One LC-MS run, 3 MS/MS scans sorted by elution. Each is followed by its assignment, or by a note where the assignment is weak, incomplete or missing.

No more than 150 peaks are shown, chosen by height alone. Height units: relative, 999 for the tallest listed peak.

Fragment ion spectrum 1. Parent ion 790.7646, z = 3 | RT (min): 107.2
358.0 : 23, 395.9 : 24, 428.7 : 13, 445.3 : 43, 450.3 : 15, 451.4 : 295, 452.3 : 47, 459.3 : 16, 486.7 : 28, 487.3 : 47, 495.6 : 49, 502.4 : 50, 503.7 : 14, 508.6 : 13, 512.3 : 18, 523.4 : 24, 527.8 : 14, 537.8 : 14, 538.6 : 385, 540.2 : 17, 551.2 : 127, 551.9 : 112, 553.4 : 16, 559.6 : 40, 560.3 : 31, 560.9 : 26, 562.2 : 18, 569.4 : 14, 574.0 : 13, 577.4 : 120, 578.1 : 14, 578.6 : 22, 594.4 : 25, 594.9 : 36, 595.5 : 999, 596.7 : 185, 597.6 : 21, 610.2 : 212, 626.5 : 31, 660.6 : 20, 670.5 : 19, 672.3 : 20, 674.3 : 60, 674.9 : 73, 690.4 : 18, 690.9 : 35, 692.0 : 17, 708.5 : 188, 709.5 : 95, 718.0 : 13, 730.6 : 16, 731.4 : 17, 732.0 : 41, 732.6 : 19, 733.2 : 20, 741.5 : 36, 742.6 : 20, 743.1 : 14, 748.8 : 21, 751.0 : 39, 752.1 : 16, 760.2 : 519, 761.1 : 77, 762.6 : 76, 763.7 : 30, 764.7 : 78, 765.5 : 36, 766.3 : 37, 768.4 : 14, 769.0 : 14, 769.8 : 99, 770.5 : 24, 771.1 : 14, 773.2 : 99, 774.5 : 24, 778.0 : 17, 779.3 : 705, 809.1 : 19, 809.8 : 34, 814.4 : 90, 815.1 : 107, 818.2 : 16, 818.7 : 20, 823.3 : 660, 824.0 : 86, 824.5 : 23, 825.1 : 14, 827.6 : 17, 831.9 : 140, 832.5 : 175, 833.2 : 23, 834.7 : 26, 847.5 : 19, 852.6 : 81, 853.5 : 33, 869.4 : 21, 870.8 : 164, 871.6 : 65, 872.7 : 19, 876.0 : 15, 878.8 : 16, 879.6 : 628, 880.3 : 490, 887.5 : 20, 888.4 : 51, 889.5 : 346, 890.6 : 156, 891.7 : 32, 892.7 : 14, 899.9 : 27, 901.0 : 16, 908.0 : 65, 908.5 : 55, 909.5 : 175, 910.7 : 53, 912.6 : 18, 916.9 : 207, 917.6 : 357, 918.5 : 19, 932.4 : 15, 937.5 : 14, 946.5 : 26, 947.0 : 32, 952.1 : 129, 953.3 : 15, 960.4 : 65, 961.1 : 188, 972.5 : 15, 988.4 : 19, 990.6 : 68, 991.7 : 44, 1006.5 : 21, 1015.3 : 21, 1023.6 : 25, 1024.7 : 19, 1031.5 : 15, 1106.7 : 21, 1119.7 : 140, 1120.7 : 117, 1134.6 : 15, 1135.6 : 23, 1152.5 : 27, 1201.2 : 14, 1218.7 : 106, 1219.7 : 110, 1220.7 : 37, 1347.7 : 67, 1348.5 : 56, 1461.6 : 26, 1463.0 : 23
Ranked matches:
* [TMTpro]-GAD[Dehydrated]FLVTEVENGGSLGSK[TMTpro]: favoured
Interpreted peaks: 451.4 -> y1; 452.3 -> y1+i; 502.4 -> a3; 538.6 -> y2; 595.5 -> y3; 596.7 -> y3+i; 610.2 -> b9²⁺; 626.5 -> y10²⁺; 690.9 -> y11²⁺; 708.5 -> y4; 709.5 -> y4+i; 741.5 -> y12²⁺; 760.2 -> b12²⁺; 823.3 -> b14-H2O²⁺; 831.9 -> b14²⁺; 852.6 -> y6; 853.5 -> y6+i; 879.6 -> b15-H2O²⁺; 889.5 -> b6; 890.6 -> b6+i; 909.5 -> y7; 910.7 -> y7+i; 916.9 -> b16²⁺; 990.6 -> b7; 991.7 -> b7+i; 1023.6 -> y8; 1024.7 -> y8+i; 1119.7 -> b8; 1120.7 -> b8+i; 1218.7 -> b9; 1347.7 -> b10; 1348.5 -> b10+i

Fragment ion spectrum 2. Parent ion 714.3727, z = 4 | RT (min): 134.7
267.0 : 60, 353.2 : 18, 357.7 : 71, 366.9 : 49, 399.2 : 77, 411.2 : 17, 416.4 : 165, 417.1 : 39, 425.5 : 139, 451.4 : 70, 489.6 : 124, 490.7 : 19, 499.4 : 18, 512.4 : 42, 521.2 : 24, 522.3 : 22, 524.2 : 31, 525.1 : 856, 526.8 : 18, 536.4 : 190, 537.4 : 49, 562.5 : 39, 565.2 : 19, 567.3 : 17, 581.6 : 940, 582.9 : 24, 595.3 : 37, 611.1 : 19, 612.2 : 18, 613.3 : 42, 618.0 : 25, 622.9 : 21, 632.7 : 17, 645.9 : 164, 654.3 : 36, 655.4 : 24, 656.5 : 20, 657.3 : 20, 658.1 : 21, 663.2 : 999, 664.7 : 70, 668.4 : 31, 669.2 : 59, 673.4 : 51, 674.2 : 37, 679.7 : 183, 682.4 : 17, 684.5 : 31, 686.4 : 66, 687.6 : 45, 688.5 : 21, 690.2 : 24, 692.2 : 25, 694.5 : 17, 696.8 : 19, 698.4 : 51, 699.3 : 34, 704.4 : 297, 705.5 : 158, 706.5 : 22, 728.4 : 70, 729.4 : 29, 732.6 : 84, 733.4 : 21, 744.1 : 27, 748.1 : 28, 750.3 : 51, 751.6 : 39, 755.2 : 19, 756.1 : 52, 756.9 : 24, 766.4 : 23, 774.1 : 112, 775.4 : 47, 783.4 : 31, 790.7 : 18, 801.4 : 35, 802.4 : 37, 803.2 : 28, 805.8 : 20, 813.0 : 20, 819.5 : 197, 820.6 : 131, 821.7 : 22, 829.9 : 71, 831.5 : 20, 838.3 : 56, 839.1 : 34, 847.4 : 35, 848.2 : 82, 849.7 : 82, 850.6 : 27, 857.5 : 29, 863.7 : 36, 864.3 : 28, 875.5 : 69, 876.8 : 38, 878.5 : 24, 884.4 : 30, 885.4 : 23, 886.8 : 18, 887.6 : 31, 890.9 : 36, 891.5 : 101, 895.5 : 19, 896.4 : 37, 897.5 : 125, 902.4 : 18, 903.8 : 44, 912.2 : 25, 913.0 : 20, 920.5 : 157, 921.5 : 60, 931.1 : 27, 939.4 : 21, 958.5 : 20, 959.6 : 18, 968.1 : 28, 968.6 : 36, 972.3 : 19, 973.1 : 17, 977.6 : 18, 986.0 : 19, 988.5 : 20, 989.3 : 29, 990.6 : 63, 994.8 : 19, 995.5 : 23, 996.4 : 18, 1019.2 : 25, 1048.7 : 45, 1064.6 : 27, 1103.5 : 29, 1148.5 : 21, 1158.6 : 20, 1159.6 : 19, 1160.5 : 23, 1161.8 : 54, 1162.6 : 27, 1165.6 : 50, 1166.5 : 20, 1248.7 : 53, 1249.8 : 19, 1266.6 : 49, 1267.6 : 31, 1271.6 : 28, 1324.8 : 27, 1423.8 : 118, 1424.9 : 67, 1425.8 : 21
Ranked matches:
* [TMTpro]-GSITSVQAIYVPADDLTDPAPATTF: secure
Mods: a TMTpro tag on the N-terminus | Calculated monoisotopic mass: 2853.4609 Da | Share of listed intensity explained: 51% | Taxon: Mus musculus | Order taken from the database: G1-I3, T4-V6, P12-L16, P19-A20, P21-F25
Interpreted peaks: 425.5 -> b6²⁺; 489.6 -> b7²⁺; 525.1 -> b8²⁺; 536.4 -> y5; 537.4 -> y5+i; 562.5 -> b3; 581.6 -> b9²⁺; 663.2 -> b4 or b10²⁺; 704.4 -> y7; 705.5 -> y7+i; 732.6 -> b5-H2O; 733.4 -> b5-H2O+i; 819.5 -> y8; 820.6 -> y8+i; 849.7 -> b6; 850.6 -> b6+i; 920.5 -> y9; 921.5 -> y9+i; 1048.7 -> b8; 1161.8 -> b9; 1162.6 -> b9+i; 1324.8 -> b10; 1423.8 -> b11; 1424.9 -> b11+i

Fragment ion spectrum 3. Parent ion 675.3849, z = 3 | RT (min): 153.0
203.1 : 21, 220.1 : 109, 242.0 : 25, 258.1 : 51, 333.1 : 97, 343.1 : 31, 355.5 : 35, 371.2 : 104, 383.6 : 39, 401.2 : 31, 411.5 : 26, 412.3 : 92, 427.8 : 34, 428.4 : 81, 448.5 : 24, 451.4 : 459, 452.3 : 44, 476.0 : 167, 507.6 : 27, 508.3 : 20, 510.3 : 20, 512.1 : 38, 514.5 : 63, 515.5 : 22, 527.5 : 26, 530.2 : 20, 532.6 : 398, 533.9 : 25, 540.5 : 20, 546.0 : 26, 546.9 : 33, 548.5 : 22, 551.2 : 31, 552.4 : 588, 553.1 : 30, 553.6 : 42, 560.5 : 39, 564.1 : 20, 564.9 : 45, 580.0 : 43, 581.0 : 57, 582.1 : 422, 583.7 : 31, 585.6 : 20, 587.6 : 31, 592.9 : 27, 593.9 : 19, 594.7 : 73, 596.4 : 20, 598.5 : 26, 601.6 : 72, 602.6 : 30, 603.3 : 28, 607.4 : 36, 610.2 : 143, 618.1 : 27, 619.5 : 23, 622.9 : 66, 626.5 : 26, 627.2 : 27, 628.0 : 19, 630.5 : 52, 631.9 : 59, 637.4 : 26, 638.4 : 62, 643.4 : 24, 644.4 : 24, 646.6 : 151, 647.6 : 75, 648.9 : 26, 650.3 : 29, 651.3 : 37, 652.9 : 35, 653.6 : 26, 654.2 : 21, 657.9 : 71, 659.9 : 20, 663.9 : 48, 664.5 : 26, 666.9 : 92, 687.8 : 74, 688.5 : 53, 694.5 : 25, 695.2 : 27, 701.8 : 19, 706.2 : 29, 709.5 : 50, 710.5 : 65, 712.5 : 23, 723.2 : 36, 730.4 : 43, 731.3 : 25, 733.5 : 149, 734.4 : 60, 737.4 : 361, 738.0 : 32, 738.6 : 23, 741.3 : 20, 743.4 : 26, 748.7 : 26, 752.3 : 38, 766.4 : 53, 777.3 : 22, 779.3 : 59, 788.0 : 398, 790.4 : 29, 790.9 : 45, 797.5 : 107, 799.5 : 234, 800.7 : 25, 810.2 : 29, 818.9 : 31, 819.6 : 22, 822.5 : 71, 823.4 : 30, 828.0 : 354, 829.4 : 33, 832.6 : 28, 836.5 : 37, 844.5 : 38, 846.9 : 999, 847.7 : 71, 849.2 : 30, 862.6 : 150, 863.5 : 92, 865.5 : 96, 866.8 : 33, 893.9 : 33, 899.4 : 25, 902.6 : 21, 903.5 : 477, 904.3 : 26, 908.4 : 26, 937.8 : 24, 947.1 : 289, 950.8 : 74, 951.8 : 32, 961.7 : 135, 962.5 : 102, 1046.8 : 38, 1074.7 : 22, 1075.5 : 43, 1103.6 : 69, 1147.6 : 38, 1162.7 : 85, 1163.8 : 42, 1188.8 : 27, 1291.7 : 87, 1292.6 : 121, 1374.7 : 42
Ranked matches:
* [TMTpro]-YQLLQLVEPFGVISN: probable
Mods: a TMTpro tag on the N-terminus | Calculated monoisotopic mass: 2023.1315 Da | Share of listed intensity explained: 38% | Order taken from the database: Y1-Q2, P9-V12, S14-N15
Interpreted peaks: 220.1 -> y2; 333.1 -> y3; 476.0 -> b5²⁺; 532.6 -> b6²⁺; 582.1 -> b7²⁺; 596.4 -> b2; 646.6 -> b8²⁺; 709.5 -> b3; 733.5 -> y7; 734.4 -> y7+i; 788.0 -> b11-H2O²⁺; 822.5 -> b4; 823.4 -> b4+i; 846.9 -> b12²⁺; 862.6 -> y8; 863.5 -> y8+i; 903.5 -> b13²⁺; 961.7 -> y9; 962.5 -> y9+i; 1074.7 -> y10; 1162.7 -> b7; 1163.8 -> b7+i; 1291.7 -> b8

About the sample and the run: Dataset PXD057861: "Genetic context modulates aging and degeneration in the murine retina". Organism of origin: Mus musculus. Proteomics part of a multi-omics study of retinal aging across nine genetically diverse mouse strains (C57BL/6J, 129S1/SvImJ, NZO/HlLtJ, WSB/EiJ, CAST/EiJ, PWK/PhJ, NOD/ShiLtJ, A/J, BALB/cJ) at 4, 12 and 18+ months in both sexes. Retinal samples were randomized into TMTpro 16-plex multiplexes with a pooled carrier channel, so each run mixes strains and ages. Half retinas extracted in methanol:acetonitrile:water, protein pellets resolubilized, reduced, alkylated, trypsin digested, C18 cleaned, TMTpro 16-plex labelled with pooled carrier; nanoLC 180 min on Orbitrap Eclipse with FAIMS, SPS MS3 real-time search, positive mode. Digestion enzyme: trypsin. Measured on Orbitrap Eclipse (CID). MS2 resolution: low (0.5 m/z tolerance).